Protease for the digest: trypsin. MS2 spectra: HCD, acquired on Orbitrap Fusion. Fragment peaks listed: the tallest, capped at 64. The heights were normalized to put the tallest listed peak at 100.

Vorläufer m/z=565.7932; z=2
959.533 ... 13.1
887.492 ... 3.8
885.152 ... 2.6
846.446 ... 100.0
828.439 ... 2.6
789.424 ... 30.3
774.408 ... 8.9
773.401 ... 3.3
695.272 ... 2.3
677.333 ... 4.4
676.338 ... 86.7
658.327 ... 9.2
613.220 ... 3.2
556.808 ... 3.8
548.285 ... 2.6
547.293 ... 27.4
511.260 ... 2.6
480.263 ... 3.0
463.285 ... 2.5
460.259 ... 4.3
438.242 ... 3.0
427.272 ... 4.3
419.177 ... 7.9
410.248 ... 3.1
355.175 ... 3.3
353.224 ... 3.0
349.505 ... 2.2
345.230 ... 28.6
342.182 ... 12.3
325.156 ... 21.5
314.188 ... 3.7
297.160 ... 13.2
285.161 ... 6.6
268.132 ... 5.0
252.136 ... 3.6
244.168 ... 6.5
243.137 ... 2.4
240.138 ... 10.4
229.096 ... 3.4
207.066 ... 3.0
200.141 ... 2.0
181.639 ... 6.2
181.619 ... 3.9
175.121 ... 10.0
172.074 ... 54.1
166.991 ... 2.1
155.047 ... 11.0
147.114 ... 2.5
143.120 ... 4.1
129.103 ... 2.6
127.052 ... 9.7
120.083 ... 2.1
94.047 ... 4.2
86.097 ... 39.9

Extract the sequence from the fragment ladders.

The precursor has m/z 565.7932 and charge 2+, which gives a neutral mass of 1129.572 Da.

The y ladder begins at 19.018 (water plus a proton) and is read from the C-terminus:
y1 175.121: +156.103 = R
y3 345.230: +170.109 = possibly A + V, or G + L/I
y4 460.259: +115.029 = D
y5 547.293: +87.034 = S
y6 676.338: +129.045 = E
y7 789.424: +113.086 = L/I
y8 846.446: +57.022 = G
y9 959.533: +113.087 = L/I
Remaining mass between the last y ion and MH+: 171.05 = possibly G + N

b ladder, starting at 1.007 for a proton, read from the N-terminus:
b2 172.074: +171.067 = possibly G + N
b3 285.161: +113.087 = L/I
b4 342.182: +57.021 = G

From these steps alone: [171.067 Da]LGLESD[170.109 Da]R. L = Leu or Ile.

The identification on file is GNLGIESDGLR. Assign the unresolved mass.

171.067: GN, 171.064 by calculation
170.109: GL, 170.106 by calculation
Peptide mass: 1129.573 Da (calculated).

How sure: near certain
Annotated peaks: 86.097: imm(L/I), 155.047: b2-NH3, 172.074: b2, 175.121: y1, 243.137: IE internal, 268.132: b3-NH3, 285.161: b3, 314.188: a4, 325.156: b4-NH3, 342.182: b4, 345.230: y3, 438.242: b5-NH3, 460.259: y4, 547.293: y5, 658.327: y6-H2O, 676.338: y6, 789.424: y7, 828.439: y8-H2O, 846.446: y8, 959.533: y9